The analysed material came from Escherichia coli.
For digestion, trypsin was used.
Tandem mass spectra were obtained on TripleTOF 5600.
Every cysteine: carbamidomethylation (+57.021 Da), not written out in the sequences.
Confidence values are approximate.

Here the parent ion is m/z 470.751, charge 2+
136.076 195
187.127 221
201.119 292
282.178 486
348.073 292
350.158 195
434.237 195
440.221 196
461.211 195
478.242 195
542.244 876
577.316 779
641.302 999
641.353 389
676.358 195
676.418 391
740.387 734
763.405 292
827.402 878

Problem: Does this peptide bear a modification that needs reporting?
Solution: Yes, the following: oxidation on M6.

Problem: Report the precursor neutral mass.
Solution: Taking the proton mass 1.00728 off the m/z and then multiplying by 2 gives 939.487 Da.

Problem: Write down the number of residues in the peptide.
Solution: 8 residues in total.

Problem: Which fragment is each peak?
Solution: 542.244 (y4+), 641.302 (y5+), 740.387 (y6+), 827.402 (y7+), 478.242 (y4-CH4SO+), 763.405 (y7-CH4SO+), 282.178 (b3-H2O+), 136.076 (Y immonium)

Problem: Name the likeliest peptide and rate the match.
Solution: ISVVGM(+15.99)YR, 0.99

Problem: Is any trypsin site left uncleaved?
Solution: No missed sites.

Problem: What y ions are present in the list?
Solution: y4, y5, y6 and y7.

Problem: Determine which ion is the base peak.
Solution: What appears at m/z 641.302 is y5+, namely the last 5 residues (VGMYR), charge 1+.